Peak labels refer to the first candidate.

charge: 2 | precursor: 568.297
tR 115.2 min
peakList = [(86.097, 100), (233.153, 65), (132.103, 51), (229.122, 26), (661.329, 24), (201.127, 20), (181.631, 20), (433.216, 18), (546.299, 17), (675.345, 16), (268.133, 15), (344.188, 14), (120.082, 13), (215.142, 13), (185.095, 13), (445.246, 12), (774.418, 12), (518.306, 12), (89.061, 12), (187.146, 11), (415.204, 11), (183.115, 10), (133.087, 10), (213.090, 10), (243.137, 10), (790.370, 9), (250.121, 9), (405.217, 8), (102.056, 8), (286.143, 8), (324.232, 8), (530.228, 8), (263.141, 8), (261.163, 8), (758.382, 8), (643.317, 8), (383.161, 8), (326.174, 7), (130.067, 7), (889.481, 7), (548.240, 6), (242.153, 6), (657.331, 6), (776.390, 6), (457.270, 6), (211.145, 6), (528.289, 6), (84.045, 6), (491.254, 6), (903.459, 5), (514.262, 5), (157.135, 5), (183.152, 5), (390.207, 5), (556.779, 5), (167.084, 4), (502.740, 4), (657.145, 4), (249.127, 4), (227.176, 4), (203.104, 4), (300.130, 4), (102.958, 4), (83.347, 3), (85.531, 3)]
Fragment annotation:
132.103: y1
233.153: y2
229.122: b2
326.174: b3
514.262: b5
661.329: b6
774.418: b7
903.459: b8
215.142: y2-H2O
344.188: y3-H2O
457.270: y4-H2O
889.481: y8-H2O
643.317: b6-H2O
201.127: a2
167.084: int. PS-H2O
185.095: int. PS
213.090: int. DP
243.137: int. LE
249.127: int. TF
261.163: int. FL
268.133: int. PST-H2O
286.143: int. PST
390.207: int. FLE
433.216: int. PSTF
491.254: int. TFLE
546.299: int. PSTFL
675.345: int. PSTFLE
84.045: imm. E-H2O
86.097: imm. L/I
102.056: imm. E
120.082: imm. F
Assignment: IDPSTFLETL 99%
Chemical formula: C52H82N10O18 | Matched intensity: 68% | Bonds covered: 7 of 9 | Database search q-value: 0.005 | Measured neutral mass: 1134.579 Da | Termini: one end was not made by the enzyme | Residues whose order the peaks leave open: I1-D2, S4-T5

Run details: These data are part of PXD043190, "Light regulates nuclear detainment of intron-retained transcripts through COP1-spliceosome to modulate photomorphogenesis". Sample from Arabidopsis thaliana. Immunoprecipitation of tagged DCS proteins, on-bead Lys-C/trypsin digestion, StageTip cleanup; Easy-nLC 1200 with a 35 cm C18 column, 75 min gradient; Orbitrap Eclipse DDA with HCD fragmentation and ion-trap MS2. Conditions of this sample: genotype: DCS2 overexpression (YFP tag); treatment: immunoprecipitation bait DCS2 (YFP tag). Protein digestion was performed with trypsin. Which fragmentation method? HCD.